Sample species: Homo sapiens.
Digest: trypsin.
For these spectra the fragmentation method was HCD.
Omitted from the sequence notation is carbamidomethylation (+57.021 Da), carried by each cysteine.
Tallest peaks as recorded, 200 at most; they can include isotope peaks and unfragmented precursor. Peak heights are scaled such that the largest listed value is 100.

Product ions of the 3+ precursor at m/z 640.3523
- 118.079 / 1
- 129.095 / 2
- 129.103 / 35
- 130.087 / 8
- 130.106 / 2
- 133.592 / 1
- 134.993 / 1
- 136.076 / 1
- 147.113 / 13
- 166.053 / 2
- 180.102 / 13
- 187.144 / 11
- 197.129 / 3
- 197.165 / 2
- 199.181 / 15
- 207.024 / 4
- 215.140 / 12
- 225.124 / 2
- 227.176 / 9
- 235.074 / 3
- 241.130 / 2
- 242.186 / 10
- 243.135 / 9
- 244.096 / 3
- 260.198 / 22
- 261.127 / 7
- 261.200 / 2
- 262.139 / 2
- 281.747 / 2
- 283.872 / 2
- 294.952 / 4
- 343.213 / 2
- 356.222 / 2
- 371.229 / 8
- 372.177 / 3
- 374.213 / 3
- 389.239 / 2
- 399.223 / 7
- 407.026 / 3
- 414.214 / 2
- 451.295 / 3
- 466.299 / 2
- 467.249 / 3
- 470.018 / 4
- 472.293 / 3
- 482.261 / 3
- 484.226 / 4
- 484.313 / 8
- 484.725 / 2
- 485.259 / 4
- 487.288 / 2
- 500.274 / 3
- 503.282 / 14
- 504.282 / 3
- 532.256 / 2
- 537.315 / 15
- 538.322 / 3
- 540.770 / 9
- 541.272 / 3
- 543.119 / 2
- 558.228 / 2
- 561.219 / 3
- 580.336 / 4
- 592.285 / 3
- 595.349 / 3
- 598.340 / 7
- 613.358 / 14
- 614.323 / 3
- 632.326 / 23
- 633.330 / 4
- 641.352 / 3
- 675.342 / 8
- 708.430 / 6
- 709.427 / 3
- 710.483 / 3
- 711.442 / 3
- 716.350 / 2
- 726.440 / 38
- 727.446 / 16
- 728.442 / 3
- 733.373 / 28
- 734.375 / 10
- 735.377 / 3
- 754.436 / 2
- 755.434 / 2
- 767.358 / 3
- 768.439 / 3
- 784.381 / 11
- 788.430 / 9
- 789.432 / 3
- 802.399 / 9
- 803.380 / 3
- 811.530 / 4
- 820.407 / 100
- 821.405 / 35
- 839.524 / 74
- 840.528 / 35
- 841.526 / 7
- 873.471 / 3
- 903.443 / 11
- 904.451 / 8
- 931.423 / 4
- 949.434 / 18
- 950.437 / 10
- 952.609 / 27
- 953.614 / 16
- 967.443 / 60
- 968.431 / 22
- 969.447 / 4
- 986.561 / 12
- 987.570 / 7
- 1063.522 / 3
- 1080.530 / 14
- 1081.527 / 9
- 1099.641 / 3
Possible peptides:
- IKELELLLM(+15.99)STENELK (almost certain, 99%)
PTMs: oxidation on M9 | Elemental formula: C84H147N19O29S | Monoisotopic mass: 1918.0333 Da | Share of listed intensity explained: 77% | Source protein: Transcriptional activator Myb (MYB, P10242) | Species: Homo sapiens | Stretches of unproven order: I1-K2
Assigned peaks: 820.407 (y7) | 839.524 (b7) | 967.443 (y8) | 726.440 (b6) | 840.528 (b7 isotope) | 821.405 (y7 isotope) | 129.103 (y1-H2O) | 733.373 (y6) | 952.609 (b8) | 632.326 (y5) | 260.198 (y2) | 949.434 (y8-H2O) | 953.614 (b8 isotope) | 727.446 (b6 isotope) | 199.181 (int. LL-CO) | 613.358 (b5) | 503.282 (y4) | 1080.530 (y9) | 147.113 (y1) | 215.140 (int. EL-CO) | 903.443 (y8-CH4SO) | 950.437 (y8-H2O isotope) | 734.375 (y6 isotope) | 242.186 (b2) | 227.176 (int. LL) | 243.135 (int. EL) | 1081.527 (y9 isotope) | 540.770 (y9++) | 802.399 (y7-H2O) | 130.087 (y1-NH3) | 371.229 (b3) | 904.451 (y8-CH4SO isotope) | 484.313 (b4) | 261.127 (int. LM(+15.99)) | 841.526 (b7 2nd isotope) | 708.430 (b6-H2O) | 811.530 (a7) | 633.330 (y5 isotope) | 485.259 (int. ELEL) | 484.226 (y8++) | 595.349 (b5-H2O) | 541.272 (y9++ isotope) | 709.427 (b6-H2O isotope) | 374.213 (int. LLM(+15.99)) | 803.380 (y7-NH3) | 235.074 (int. M(+15.99)S) | 1099.641 (b9) | 500.274 (int. KELE) | 372.177 (int. ELE) | 504.282 (y4 isotope) | 735.377 (y6 2nd isotope) | 716.350 (y6-NH3) | 389.239 (y3) | 484.725 (y8++ isotope) | 532.256 (y9-NH3++) | 466.299 (b4-H2O) | 261.200 (y2 isotope) | 225.124 (int. EL-H2O) | 130.106 (y1-H2O isotope)